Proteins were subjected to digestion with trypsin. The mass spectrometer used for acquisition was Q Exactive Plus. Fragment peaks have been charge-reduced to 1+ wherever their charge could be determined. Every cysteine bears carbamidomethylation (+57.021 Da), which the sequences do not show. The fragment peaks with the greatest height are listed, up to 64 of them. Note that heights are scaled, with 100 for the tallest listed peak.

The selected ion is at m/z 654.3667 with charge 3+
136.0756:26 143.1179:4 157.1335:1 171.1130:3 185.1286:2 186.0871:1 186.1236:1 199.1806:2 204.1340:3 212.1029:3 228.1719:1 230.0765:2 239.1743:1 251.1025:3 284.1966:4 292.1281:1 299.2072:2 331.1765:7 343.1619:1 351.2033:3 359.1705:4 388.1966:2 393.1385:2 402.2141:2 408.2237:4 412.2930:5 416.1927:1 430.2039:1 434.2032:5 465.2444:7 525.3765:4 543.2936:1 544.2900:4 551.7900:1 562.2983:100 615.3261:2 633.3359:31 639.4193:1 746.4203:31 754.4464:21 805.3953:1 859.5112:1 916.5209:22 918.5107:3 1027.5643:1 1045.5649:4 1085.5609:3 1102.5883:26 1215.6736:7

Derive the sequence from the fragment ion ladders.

The precursor at m/z 654.3667, charge 3+, has a neutral mass of 1960.078 Da.

With water plus a proton (19.018) as the starting point, the y ladder from the C-terminus reads:
y2 204.1340: +185.1162 = perhaps G + K (order unknown)
y3 351.2033: +147.0693 = F
y4 408.2237: +57.0204 = G
y5 465.2444: +57.0207 = G
y6 562.2983: +97.0539 = P
y7 633.3359: +71.0376 = A
y8 746.4203: +113.0844 = L/I
y9 859.5112: +113.0909 = L/I
y10 916.5209: +57.0097 = G
From the final y ion to the whole peptide (MH+): 1044.56 = a gap that this step does not resolve

b ions in order from the N-terminus, measured from a proton (1.007):
b2 228.1719: +227.1646 = perhaps K + V (order unknown)
b3 299.2072: +71.0353 = A
b4 412.2930: +113.0858 = L/I
b5 525.3765: +113.0835 = L/I
b6 639.4193: +114.0428 = N
b7 754.4464: +115.0271 = D
b9 1045.5649: +291.1185 = perhaps Q + Y (order unknown)
b10 1102.5883: +57.0234 = G
b11 1215.6736: +113.0853 = L/I

These singly charged ions give only part of the sequence: {227.1646}ALLND{291.1185}GLLAPGGF{185.1162}. L stands for leucine or isoleucine, which have the same mass.

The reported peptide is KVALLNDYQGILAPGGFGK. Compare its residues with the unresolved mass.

KV weighs 227.163, for the gap of 227.1646.
YQ weighs 291.122, for the gap of 291.1185.
GK weighs 185.116, for the gap of 185.1162.
The peptide's calculated mass is 1960.078 Da.

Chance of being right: 99%
Peaks accounted for: {"562.30": "y6", "746.42": "y8", "633.34": "y7", "1102.59": "b10", "136.08": "imm(Y)", "916.52": "y10", "754.45": "b7", "465.24": "y5", "1215.67": "b11", "412.29": "b4", "525.38": "b5", "1045.56": "b9", "408.22": "y4", "284.20": "VAL internal", "359.17": "PGGF internal", "143.12": "VA-28 internal", "204.13": "y2", "351.20": "y3", "212.10": "PGG internal", "1085.56": "b10-17", "171.11": "VA internal", "393.14": "NDY internal", "185.13": "AL internal", "299.21": "b3", "230.08": "ND internal", "859.51": "y9", "292.13": "YQ internal", "416.19": "PGGFG internal", "639.42": "b6", "186.09": "QG internal", "343.16": "LND internal", "186.12": "y2-18", "157.13": "AL-28 internal", "228.17": "b2", "1027.56": "b9-18"}